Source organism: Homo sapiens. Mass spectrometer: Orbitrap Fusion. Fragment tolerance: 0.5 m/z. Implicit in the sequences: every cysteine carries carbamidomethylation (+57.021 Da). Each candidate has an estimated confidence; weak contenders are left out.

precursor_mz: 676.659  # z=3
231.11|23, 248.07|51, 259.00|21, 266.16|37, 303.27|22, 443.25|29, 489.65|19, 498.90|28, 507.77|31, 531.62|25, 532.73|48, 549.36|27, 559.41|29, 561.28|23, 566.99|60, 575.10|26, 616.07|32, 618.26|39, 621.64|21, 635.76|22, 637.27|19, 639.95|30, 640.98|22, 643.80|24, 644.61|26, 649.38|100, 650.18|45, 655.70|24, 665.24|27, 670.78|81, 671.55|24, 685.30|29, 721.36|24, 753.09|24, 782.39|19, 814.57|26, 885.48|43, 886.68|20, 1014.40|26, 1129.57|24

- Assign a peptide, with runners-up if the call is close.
  EEEK[Label:13C(6)15N(2)]M[Oxidation]EVDEAEK[Label:13C(6)15N(2)]K[Label:13C(6)15N(2)]EEK[Label:13C(6)15N(2)] (confidence 0.99)

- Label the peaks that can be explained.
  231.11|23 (a2+), 248.07|51 (unassigned), 259.00|21 (b2+), 266.16|37 (unassigned), 303.27|22 (unassigned), 443.25|29 (y7++), 489.65|19 (unassigned), 498.90|28 (b8-H2O++ or y8-H2O++), 507.77|31 (y8++ or b8++), 531.62|25 (unassigned), 532.73|48 (unassigned), 549.36|27 (y4+), 559.41|29 (unassigned), 561.28|23 (unassigned), 566.99|60 (unassigned), 575.10|26 (unassigned), 616.07|32 (unassigned), 618.26|39 (unassigned), 621.64|21 (unassigned), 635.76|22 (unassigned), 637.27|19 (unassigned), 639.95|30 (unassigned), 640.98|22 (unassigned), 643.80|24 (unassigned), 644.61|26 (unassigned), 649.38|100 (unassigned), 650.18|45 (unassigned), 655.70|24 (unassigned), 665.24|27 (unassigned), 670.78|81 (p-H2O+++), 671.55|24 (unassigned), 685.30|29 (y5+), 721.36|24 (unassigned), 753.09|24 (y12++), 782.39|19 (b6-H2O+), 814.57|26 (y6+), 885.48|43 (y7+), 886.68|20 (y7+ isotope), 1014.40|26 (b8+ or y8+), 1129.57|24 (y9+)

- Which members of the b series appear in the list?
  b2.

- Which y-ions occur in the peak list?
  y4, y5, y6, y7, y9 and y12.

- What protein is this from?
  26S proteasome non-ATPase regulatory subunit 1 (PSMD1, Q99460), residues 850 to 865.